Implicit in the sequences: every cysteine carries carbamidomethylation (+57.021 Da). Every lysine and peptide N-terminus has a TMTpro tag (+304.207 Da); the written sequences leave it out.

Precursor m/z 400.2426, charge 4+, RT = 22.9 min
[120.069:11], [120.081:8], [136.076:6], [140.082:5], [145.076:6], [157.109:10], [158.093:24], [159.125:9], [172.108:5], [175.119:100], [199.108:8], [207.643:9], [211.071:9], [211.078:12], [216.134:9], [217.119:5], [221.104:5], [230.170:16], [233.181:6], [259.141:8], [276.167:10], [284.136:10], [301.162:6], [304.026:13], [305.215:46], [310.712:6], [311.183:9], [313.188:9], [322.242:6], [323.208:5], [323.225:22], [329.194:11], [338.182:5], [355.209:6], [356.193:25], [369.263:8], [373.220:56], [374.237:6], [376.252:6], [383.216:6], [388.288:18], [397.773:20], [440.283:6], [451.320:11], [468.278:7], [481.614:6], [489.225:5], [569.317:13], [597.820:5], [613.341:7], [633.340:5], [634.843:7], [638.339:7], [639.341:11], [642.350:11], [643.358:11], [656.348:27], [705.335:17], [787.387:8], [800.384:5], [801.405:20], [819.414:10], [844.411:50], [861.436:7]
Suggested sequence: KGMSGRPTR
How sure: 99%
Molecular formula: C55[13C]14H122N18[15N]4O18S; Monoisotopic mass: 1596.9379 Da; Share of listed intensity explained: 53%; Cleavages seen: 5 of 8; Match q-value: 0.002; From protein: Cytosol aminopeptidase (Lap3, Q68FS4); Position in protein: 497-505; Taxon: Rattus norvegicus
Fragment annotation: y1 175.119; y3 373.220; y8-NH3 844.411; tag ion 305.215; y6-NH3 656.348; y3-NH3 356.193; y1-NH3 158.093; b2++ 397.773; y5-NH3 569.317; y2 276.167; y1-H2O 157.109; internal-GRP 311.183; b1++ 369.263; y7-NH3 787.387; y2-NH3 259.141; internal-PT 199.108; y8 861.436; y3-H2O 355.209; internal-SGR 301.162

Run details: The sample originates from Rattus norvegicus. Sample conditions: strain: Wistar (RjHan:WI), male; material: liver; fraction: 1. The peptides come from proteins digested with trypsin. MS instrument: Q Exactive HF | fragmentation: HCD.